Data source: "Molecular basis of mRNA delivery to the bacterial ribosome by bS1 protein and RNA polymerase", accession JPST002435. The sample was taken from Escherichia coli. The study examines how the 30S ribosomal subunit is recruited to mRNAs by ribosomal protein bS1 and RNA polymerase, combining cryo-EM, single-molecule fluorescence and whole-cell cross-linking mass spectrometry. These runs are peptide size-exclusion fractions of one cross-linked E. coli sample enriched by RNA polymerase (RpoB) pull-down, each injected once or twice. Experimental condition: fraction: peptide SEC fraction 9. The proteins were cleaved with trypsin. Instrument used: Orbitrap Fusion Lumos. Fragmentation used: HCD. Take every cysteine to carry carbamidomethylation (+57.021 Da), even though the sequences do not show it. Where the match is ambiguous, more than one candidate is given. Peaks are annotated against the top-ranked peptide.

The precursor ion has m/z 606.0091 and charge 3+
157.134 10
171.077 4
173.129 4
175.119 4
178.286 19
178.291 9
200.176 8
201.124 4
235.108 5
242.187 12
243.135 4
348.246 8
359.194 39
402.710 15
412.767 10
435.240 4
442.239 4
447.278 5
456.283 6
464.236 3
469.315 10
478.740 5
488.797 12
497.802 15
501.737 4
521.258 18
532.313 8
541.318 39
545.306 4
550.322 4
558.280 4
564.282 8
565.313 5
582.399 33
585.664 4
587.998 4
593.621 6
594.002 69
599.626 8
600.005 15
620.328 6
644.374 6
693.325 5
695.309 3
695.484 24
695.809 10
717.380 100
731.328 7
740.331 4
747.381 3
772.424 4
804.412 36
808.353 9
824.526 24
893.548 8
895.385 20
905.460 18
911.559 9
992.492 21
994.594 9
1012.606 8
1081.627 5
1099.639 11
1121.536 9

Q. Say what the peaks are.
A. {"243.14": "LE internal", "348.25": "b7²⁺", "359.19": "y7²⁺", "402.71": "y8²⁺", "412.77": "b8²⁺", "447.28": "b9-H2O²⁺", "456.28": "b9²⁺", "464.24": "y4", "469.32": "b5", "497.80": "b10-H2O²⁺", "521.26": "y5", "541.32": "b11-H2O²⁺", "550.32": "b11²⁺", "582.40": "b6", "600.01": "p-H2O³⁺", "620.33": "y6", "695.48": "b7", "717.38": "y7", "804.41": "y8", "824.53": "b8", "893.55": "b9-H2O", "905.46": "y9", "911.56": "b9", "992.49": "y10", "994.59": "b10-H2O", "1012.61": "b10", "1081.63": "b11-H2O", "1099.64": "b11", "1121.54": "y11"}

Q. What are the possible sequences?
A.
* KGALVILESTSPVGSTEK [high, 99%]

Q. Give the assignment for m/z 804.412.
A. The annotation at m/z 804.412 is y8, which stands for the last 8 residues (SPVGSTEK), charge 1+.

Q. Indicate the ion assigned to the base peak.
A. Assignment for m/z 717.380: y7, i.e. the last 7 residues (PVGSTEK), charge 1+.